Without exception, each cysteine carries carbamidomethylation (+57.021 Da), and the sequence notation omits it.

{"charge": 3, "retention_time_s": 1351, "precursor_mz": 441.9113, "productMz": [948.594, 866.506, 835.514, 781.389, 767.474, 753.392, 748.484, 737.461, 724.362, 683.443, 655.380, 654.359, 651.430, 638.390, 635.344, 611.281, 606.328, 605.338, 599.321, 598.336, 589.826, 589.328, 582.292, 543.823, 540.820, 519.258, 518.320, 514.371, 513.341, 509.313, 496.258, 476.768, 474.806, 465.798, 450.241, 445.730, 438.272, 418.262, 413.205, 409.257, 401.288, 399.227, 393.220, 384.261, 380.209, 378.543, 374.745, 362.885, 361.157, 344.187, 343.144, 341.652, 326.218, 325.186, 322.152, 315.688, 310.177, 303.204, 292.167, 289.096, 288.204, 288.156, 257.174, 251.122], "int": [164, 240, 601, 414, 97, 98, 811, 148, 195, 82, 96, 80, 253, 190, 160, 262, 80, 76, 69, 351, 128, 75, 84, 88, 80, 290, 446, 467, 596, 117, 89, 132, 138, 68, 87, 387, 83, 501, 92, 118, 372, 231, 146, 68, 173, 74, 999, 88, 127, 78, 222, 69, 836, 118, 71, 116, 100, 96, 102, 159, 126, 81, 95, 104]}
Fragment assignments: 288.204 (y2 +LR), 401.288 (y3 +I), 514.371 (y4 +I), 651.430 (y5 +H), 326.218 (y5++), 748.484 (y6 +P), 374.745 (y6++), 835.514 (y7 +S), 418.262 (y7++), 948.594 (y8 +L), 474.806 (y8++), 518.320 (y9++ +S), 598.336 (y10++ +C), 399.227 (y10+++), 289.096 (b3 +GAC), 384.261 (y3-NH3), 409.257 (y7-H2O++), 465.798 (y8-H2O++), 509.313 (y9-H2O++), 589.328 (y10-H2O++), 589.826 (y10-NH3++), 288.156 (internal SLS), 322.152 (internal SPH), 343.144 (internal CSL-H2O), 361.157 (internal CSL)
Top candidate: GACSLSPHIILR
Reliability: confident
Backbone bonds with an ion: 9 of 11 | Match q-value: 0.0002 | Protein match: Glutathione S-transferase (gst, Q1CZB6) | Measured neutral mass: 1322.712 Da | Termini: one end was not made by the enzyme | Stretches of unproven order: G1-A2, L11-R12

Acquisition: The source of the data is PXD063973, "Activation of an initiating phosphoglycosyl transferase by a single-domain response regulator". Sample from Myxococcus xanthus DK 1622. Experimental condition: strain: DK1622 background; material: cells. Proteolysis was carried out with trypsin. Tandem mass spectra were obtained on Orbitrap Exploris 480 by means of HCD fragmentation.